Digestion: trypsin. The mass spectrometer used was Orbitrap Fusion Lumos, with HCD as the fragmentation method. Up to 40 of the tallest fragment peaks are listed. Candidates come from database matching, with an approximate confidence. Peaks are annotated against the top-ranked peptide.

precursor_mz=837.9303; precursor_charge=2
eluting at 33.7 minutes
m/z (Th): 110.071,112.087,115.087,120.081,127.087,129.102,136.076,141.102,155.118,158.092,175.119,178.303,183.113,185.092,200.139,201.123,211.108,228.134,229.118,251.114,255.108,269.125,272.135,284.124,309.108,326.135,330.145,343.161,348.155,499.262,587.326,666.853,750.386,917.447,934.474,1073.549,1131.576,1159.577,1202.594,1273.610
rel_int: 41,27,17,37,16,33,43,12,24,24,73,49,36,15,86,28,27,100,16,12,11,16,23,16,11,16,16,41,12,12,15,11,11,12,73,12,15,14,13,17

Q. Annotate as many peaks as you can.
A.
175.119 → y1
587.326 → y5
750.386 → y6
934.474 → y8
666.853 → y11++
228.134 → b2
343.161 → b3
1159.577 → b10
1273.610 → b11
158.092 → y1-NH3
272.135 → y2-NH3
499.262 → y4-NH3
917.447 → y8-NH3
1073.549 → y9-NH3
1202.594 → y10-NH3
211.108 → b2-NH3
326.135 → b3-NH3
200.139 → a2
1131.576 → a10
185.092 → PS internal
201.123 → LD-CO internal
229.118 → LD internal
330.145 → PSY-H2O internal
348.155 → PSY internal
112.087 → imm. R-NH3
136.076 → imm. Y

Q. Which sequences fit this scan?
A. NLDIERPSYANLNR, 0.99